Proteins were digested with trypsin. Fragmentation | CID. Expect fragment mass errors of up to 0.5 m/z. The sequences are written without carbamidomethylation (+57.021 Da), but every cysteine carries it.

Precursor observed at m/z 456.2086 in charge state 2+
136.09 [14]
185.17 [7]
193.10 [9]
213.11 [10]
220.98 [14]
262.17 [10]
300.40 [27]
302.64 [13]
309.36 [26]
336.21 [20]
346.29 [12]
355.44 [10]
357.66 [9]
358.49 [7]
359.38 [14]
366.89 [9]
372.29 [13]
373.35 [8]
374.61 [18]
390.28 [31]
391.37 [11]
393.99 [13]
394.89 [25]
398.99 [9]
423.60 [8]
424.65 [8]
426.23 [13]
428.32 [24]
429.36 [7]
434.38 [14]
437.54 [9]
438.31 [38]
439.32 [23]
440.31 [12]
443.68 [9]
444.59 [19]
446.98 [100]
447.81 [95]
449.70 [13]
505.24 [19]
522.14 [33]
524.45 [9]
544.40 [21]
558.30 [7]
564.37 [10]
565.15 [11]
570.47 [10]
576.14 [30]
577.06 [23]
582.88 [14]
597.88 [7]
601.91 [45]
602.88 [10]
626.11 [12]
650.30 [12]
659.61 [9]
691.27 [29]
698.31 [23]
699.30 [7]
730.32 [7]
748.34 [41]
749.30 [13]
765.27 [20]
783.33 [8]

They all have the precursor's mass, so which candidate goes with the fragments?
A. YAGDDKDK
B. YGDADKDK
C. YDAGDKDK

B, peptide YGDADKDK. Matches (b and y ions) = 8 for A, 13 for B and 8 for C.

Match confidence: very strong
Annotated peaks:
* 446.98 = p-18^2+
* 748.34 = y7
* 522.14 = b5
* 390.28 = y3
* 576.14 = y5
* 691.27 = y6
* 336.21 = b3
* 765.27 = b7
* 505.24 = y4
* 220.98 = b2
* 749.30 = y7 iso1
* 346.29 = y6^2+
* 650.30 = b6
* 391.37 = y3 iso1
* 262.17 = y2
* 193.10 = a2
* 558.30 = y5-18
* 730.32 = y7-18